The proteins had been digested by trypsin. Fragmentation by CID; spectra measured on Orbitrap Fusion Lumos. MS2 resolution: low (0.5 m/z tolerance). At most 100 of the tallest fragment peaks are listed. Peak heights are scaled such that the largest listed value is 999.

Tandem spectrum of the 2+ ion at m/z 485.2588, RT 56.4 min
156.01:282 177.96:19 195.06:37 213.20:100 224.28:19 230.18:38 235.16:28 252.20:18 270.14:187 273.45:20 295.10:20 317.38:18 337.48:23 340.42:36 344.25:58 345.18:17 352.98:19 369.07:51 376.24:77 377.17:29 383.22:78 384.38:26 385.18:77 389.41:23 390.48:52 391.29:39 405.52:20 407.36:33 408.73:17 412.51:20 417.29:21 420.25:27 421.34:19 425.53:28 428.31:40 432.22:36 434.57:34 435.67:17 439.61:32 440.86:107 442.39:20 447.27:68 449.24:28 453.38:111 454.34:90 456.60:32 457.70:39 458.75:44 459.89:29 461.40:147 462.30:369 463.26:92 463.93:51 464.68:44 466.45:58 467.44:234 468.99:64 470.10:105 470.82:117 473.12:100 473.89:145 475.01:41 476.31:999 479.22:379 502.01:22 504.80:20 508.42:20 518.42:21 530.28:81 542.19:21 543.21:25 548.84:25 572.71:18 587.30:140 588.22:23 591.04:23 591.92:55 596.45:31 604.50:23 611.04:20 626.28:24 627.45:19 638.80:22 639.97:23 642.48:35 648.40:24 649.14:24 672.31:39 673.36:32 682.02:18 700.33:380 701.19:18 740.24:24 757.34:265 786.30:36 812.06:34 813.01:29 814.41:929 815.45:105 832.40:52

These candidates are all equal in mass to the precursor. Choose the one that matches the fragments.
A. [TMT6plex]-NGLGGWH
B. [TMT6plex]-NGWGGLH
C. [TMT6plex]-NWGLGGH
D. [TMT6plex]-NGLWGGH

C fits best.

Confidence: 98%
Peak labels: p-H2O 2+ = 476.31 | b6 = 814.41 | b4 = 700.33 | y1 = 156.01 | b5 = 757.34 | y3 = 270.14 | b3 = 587.30 | b6 M+1 = 815.45 | y2 = 213.20 | b2 = 530.28 | y4 = 383.22 | b1 = 344.25 | y2-H2O = 195.06 | y4 M+1 = 384.38 | y6 = 626.28 | b3 M+1 = 588.22 | b4 M+1 = 701.19